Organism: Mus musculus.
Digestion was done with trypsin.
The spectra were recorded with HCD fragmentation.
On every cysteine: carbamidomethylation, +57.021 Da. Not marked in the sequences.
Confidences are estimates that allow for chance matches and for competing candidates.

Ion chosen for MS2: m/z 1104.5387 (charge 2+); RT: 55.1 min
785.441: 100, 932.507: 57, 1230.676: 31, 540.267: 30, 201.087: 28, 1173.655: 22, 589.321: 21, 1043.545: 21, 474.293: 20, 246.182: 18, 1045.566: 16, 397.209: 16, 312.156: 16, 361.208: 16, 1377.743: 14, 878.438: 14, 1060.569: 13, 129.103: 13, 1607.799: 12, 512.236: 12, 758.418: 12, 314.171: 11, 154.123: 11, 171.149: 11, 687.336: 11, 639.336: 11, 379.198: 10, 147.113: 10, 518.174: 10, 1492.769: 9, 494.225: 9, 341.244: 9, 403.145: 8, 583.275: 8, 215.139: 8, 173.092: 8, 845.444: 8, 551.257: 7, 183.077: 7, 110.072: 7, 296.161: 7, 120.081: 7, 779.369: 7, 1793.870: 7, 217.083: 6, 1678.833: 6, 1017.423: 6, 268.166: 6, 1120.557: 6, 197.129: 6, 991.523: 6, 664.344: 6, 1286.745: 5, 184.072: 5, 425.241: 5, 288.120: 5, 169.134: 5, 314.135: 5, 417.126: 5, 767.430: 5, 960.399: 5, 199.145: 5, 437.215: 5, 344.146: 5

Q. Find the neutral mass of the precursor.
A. With 1.00728 as the proton mass, (m/z − 1.00728) × 2 = 2207.063 Da.

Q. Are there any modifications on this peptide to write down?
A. Modifications to report: none.

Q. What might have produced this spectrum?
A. EALTDADDFGLQFPVDLDVK
Confidence: secure

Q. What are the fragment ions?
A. F immonium (120.08); y1-H2O (129.10); y1 (147.11); internal-PV-CO (169.13); a2 (173.09); b2-H2O (183.08); internal-PV (197.13); b2 (201.09); internal-LT (215.14); internal-TD (217.08); y2 (246.18); internal-TDA (288.12); b3-H2O (296.16); internal-PVD (312.16); b3 (314.17); internal-DLD (344.15); y3 (361.21); b4-H2O (397.21); internal-TDAD (403.15); internal-DADD (417.13); internal-PVDL (425.24); y4 (474.29); b5-H2O (512.24); internal-PVDLD (540.27); b6-H2O (583.28); y5 (589.32); internal-PVDLDV (639.34); y7-H2O (767.43); y7 (785.44); y8 (932.51); b9-H2O (960.40); b10-H2O (1017.42); y9-NH3 (1043.55); y9 (1060.57); y10 (1173.66); y11 (1230.68); y12 (1377.74); y13 (1492.77); y14 (1607.80); y15 (1678.83); y16 (1793.87)

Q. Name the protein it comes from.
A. Phospholipid scramblase 3 (Plscr3, Q9JIZ9), residues 247 to 266.

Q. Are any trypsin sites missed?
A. Missed cleavages: none.

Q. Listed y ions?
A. y1, y2, y3, y4, y5, y7, y8, y9, y10, y11, y12, y13, y14, y15 and y16.